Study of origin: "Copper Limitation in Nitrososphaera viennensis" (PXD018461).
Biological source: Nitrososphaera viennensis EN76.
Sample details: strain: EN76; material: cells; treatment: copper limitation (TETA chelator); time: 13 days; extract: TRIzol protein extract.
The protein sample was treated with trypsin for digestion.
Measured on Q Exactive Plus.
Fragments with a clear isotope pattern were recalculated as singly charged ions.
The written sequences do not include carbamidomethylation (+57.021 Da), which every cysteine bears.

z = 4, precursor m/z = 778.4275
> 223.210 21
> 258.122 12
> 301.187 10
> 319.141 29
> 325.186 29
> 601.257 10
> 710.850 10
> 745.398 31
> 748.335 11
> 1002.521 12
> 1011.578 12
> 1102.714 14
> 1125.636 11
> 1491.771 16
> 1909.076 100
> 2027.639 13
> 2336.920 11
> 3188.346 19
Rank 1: FGNIDAFPNLLGGGLAVKEEREPLVDVIK - 60%
Neutral mass: 3109.681 Da
Identified fragments:
> 223.210 21 none
> 258.122 12 none
> 301.187 10 none
> 319.141 29 b3
> 325.186 29 internal PNL
> 601.257 10 b6-NH3
> 710.850 10 none
> 745.398 31 none
> 748.335 11 b7-NH3
> 1002.521 12 none
> 1011.578 12 y19^2
> 1102.714 14 none
> 1125.636 11 none
> 1491.771 16 none
> 1909.076 100 y18
> 2027.639 13 none
> 2336.920 11 none
> 3188.346 19 none